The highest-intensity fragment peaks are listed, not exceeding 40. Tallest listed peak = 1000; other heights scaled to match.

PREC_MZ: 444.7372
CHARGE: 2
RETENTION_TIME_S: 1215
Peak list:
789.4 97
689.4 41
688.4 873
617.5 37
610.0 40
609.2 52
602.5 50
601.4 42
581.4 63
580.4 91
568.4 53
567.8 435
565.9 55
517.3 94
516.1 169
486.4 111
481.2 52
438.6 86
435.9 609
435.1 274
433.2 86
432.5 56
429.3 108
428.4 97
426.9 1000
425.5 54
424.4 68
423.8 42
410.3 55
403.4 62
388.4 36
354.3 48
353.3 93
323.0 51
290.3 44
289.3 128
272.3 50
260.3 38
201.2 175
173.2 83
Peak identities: y4 = 486.4, y5 = 601.4, y6 = 688.4, y7 = 789.4, b2 = 201.2, b4 = 403.4, a2 = 173.2, precursor-H2O^2 = 435.9, y6+i = 689.4
Possible sequences: {"VTSDPELK": "98%"}
Mods: none; Chemical formula: C38H65N9O15; Calculated mass: 887.4600 Da; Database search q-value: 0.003

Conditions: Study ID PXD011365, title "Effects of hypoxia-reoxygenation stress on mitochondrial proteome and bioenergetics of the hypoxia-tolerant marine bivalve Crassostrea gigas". Species sampled: Magallana gigas. Sample details: material: gill mitochondria; extract: phosphoprotein-enriched mitochondrial proteins. The sample was digested using trypsin. The peptide ions were fragmented by CID. Fragments were measured at unit resolution, so match them within 0.5 m/z.